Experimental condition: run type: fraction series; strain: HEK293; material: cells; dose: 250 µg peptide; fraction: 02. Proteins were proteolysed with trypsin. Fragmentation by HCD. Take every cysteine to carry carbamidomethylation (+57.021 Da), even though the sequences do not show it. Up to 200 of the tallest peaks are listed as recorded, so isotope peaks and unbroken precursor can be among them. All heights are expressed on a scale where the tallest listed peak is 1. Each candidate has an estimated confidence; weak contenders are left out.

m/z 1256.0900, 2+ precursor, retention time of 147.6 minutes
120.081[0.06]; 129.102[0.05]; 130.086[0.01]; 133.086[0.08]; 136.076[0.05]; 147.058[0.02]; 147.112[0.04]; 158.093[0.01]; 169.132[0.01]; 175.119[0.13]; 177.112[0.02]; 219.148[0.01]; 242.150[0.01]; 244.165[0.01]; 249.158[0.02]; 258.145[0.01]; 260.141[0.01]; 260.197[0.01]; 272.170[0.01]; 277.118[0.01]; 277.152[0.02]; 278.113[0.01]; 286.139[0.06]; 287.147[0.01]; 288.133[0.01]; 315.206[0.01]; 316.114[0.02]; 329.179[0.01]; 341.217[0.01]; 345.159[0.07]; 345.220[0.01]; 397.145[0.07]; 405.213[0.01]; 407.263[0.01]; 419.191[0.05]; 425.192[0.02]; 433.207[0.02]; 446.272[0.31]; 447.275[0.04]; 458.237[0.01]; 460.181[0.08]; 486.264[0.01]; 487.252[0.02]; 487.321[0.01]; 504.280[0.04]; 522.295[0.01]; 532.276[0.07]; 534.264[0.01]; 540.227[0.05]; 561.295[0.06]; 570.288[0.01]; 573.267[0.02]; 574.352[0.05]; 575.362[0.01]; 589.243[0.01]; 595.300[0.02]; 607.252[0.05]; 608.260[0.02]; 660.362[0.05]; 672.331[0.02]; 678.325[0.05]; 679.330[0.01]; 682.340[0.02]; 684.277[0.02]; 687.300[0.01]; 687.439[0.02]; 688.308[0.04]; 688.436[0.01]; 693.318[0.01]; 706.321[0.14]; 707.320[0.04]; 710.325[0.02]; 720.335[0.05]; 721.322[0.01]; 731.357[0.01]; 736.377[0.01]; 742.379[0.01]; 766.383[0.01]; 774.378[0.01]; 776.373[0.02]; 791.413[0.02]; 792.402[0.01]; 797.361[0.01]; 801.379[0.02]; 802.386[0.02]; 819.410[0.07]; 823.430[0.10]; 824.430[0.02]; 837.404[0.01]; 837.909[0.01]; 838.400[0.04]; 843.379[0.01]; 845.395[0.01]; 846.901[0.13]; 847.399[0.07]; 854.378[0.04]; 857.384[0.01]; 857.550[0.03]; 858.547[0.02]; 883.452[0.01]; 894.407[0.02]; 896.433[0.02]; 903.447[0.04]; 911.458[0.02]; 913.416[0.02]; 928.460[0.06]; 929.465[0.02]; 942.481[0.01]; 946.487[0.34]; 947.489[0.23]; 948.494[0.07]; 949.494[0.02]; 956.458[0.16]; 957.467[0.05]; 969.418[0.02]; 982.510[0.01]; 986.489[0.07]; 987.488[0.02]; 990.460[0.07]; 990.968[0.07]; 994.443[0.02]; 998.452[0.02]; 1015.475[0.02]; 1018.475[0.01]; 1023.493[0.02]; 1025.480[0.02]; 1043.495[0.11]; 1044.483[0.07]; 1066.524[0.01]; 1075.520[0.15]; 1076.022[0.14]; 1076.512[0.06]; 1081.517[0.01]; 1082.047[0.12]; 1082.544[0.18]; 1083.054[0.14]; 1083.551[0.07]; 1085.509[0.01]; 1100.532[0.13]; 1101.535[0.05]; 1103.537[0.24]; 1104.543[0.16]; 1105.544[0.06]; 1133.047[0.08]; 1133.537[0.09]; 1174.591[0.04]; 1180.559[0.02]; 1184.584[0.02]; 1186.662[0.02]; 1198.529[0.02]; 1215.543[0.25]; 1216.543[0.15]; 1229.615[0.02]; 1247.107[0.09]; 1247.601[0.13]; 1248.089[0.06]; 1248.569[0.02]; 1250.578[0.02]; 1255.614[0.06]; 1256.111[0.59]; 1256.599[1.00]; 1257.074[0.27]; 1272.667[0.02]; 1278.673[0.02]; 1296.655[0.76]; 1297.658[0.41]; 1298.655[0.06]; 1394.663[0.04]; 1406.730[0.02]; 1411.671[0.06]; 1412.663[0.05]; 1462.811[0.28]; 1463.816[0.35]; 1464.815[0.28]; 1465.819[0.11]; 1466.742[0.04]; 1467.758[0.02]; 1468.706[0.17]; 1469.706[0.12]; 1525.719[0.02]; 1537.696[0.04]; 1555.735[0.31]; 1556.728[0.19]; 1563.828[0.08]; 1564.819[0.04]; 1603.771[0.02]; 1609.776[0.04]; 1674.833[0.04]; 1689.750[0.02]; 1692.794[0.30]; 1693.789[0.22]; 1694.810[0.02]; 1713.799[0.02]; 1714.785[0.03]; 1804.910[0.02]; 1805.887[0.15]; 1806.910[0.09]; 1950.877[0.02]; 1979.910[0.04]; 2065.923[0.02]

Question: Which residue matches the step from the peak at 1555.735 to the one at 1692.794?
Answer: The spacing comes out at 137.059. That corresponds to histidine (H), residue mass 137.059.

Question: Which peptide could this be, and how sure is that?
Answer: [Carbamyl]-FVDGLMIHSGDPVNYYVDTAVR
ID confidence: 0.90

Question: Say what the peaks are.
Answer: 1296.66 is y11 | 1297.66 is y11 isotope | 446.27 is y4 | 1555.74 is y14 | 1692.79 is y15 | 1215.54 is b11 | 1693.79 is y15 isotope | 1556.73 is y14 isotope | 1468.71 is y13 | 956.46 is b8 | 1216.54 is b11 isotope | 1805.89 is y16 | 706.32 is b6 | 1247.60 is parent-18^2+ isotope | 175.12 is y1 | 1100.53 is b10 | 846.90 is y15^2+ | 1469.71 is y13 isotope | 1043.50 is b9 | 823.43 is y7 | 1247.11 is parent-18^2+ | 847.40 is y15^2+ isotope | 819.41 is b7 | 986.49 is y8 | 397.15 is internal HSGD | 561.30 is y5 | 1411.67 is b13 | 286.14 is internal DGL | 1298.66 is y11 2nd isotope | 120.08 is imm. F | 136.08 is imm. Y | 1101.54 is b10 isotope | 1412.66 is b13 isotope | 678.33 is a6 | 957.47 is b8 isotope | 660.36 is y6 | 1394.66 is y12-17 | 707.32 is b6 isotope | 838.40 is y15-17^2+ | 688.31 is b6-18 | 903.45 is y16^2+ | 447.28 is y4 isotope | 791.41 is a7 | 2065.92 is b18 | 987.49 is y8 isotope | 1525.72 is b14 | 824.43 is y7 isotope | 1950.88 is b17 | 1025.48 is b9-18 | 345.22 is y3 | 679.33 is a6 isotope | 158.09 is y1-17 | 278.11 is internal NY

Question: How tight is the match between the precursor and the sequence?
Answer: The calculated m/z comes out at 1256.1023, for an error of -9.8 ppm.